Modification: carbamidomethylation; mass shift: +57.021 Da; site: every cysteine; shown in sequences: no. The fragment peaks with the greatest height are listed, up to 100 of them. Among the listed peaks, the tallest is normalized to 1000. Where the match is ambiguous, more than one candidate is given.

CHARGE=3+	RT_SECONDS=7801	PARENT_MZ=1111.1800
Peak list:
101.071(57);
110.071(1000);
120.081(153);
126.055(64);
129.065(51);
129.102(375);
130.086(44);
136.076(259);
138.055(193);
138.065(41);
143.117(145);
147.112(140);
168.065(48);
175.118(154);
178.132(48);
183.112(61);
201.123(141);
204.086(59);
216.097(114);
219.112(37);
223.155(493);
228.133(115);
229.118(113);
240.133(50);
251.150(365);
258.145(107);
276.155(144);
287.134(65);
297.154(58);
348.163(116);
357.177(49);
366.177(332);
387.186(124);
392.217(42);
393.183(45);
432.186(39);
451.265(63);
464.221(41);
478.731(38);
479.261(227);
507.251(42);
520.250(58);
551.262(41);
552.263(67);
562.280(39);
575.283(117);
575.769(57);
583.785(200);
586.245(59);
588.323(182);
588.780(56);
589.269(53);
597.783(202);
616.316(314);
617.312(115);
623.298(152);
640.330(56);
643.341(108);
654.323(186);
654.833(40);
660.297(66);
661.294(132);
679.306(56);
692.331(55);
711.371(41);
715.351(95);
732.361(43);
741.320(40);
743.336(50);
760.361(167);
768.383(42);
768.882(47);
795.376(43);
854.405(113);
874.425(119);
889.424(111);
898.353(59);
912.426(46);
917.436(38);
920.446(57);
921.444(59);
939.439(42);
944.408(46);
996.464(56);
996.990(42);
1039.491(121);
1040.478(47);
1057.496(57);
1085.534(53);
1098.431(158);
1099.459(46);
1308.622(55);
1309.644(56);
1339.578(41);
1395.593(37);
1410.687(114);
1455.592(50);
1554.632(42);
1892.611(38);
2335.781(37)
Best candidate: HIDIHPENTHILDGNAVDLQ[Deamidated]AECDAFEEK
Probability correct: 50%
Other possibilities: HIDIHPENTHILDGNAVDLQAECDAFEEK selected as M+1 (35%); HIDIHPENTHILDGN[Deamidated]AVDLQAECDAFEEK (10%)
Fragment matches, taking the likeliest candidate:
  110.071 H immonium
  223.155 a2
  129.102 y1-H2O
  251.150 b2
  366.177 b3
  616.316 b5
  479.261 b4
  597.783 b10++
  654.323 b11++
  588.323 a5
  1098.431 y9
  120.081 F immonium
  623.298 y5
  276.155 y2
  201.123 internal-ID-CO
  147.112 y1
  387.186 y3-H2O
  1039.491 b9-H2O
  348.163 b3-H2O
  216.097 internal-NT
  229.118 internal-ID
  889.424 b16++
  258.145 y2-H2O
  552.263 y4
  451.265 a4
  898.353 y7
  520.250 b9-H2O++
  1057.496 b9
  996.464 b18++
  588.780 b10-H2O++
  692.331 internal-PENTHI
  589.269 b10-NH3++
  1455.592 y12
  240.133 b4++
  1040.478 b9-NH3
  768.882 b13++ iso1
  130.086 y1-NH3
  1554.632 y13
  768.383 b13++
  939.439 b8-NH3
  478.731 b8++
  219.112 internal-AF

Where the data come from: The sample was sourced from Homo sapiens. Recorded for this sample: material: peripheral blood mononuclear cells; treatment: untreated control; extract: cytoplasmic proteins; method: LC-MS/MS, Q Exactive. Digestion: trypsin. Fragmentation = HCD.